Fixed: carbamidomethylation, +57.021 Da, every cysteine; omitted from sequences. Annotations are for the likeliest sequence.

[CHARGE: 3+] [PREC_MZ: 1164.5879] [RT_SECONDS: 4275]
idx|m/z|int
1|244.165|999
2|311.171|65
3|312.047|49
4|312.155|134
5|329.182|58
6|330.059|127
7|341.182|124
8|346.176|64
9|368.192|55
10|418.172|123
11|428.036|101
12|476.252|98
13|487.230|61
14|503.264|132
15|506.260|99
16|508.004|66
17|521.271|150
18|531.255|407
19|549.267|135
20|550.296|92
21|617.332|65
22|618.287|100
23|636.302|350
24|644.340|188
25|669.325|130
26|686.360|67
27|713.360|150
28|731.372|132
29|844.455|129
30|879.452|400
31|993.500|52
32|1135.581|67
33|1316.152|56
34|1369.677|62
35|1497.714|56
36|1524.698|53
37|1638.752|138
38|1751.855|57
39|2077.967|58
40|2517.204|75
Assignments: y2 +PK (244.165), y4 +FD (506.260), y5 +Y (669.325), y7 +PL (879.452), y8 +N (993.500), y10 +AA (1135.581), y12 +SF (1369.677), y24 (2517.204), b4 (329.182), b6 +GY (549.267), y3-H2O (341.182), b4-H2O (311.171), b5-H2O (368.192), b6-H2O (531.255), b7-H2O (644.340), b8-H2O (731.372), b9-H2O (844.455), a6 (521.271), internal PVD (312.155), internal PLYFD (636.302)
Leading candidate: LGGTGYLSILPVDQGVEHSAGASFAANPLYFDPK
Est. probability: 0.90
Competing matches: n/a
Modified residues: none; Calculated monoisotopic mass: 3490.7409 Da; Precursor mass error: +0.3 ppm; Cleavages seen: 10 of 33; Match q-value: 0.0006; Order not shown by the fragments: L1-T4, G5-Y6, L7-L10, P11-A22, S23-F24, P28-L29, F31-D32, P33-K34

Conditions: The protease used was trypsin.